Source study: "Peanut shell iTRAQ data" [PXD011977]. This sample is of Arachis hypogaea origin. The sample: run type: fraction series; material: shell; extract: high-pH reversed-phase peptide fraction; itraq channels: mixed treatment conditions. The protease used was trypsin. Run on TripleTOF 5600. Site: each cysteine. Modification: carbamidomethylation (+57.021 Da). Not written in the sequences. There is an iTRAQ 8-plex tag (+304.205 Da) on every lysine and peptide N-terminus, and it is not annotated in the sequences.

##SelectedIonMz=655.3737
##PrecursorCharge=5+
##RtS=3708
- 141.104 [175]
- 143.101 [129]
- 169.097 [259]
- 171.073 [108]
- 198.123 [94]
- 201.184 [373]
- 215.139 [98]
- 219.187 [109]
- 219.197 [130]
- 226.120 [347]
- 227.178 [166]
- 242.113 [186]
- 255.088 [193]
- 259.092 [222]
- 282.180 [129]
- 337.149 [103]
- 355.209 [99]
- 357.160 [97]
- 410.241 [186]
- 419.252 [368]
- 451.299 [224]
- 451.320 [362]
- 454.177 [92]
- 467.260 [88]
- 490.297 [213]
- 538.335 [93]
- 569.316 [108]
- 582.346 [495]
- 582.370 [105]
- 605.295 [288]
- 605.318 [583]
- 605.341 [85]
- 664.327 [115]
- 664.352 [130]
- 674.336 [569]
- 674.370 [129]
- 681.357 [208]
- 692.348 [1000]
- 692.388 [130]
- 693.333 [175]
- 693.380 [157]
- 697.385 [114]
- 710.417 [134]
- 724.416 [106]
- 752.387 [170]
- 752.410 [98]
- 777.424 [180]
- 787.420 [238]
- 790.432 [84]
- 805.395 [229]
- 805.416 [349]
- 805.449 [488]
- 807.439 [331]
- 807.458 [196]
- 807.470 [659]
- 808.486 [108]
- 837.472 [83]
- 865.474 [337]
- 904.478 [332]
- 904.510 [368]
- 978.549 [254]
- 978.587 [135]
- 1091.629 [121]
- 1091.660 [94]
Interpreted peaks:
451.320,y1 +K
582.370,y2 +M
710.417,y3 +Q
807.470,y4 +P
419.252,b1 +N
490.297,b2 +A
605.318,b3 +D
692.348,b4 +S
805.449,b5 +I
904.510,b6 +V
693.380,y3-NH3
790.432,y4-NH3
674.336,b4-H2O
787.420,b5-H2O
1091.629,p+++
282.180,int. PAI
357.160,int. PQM
410.241,int. PAIQ
467.260,int. PAIQG
Best match: NADSIVPAIQGVDALIILTSAVPQMK - probable
Formula: C132[13C]14H250N36[15N]2O43S
Calculated monoisotopic mass: 3271.8675 Da
Explained intensity: 42%
Cleavages seen: 10 of 25
From protein: NAD(P)-binding domain-containing protein (Ahy_A04g019770, A0A445DGI7)
Protein positions: 123-148
Observed mass: 3271.832 Da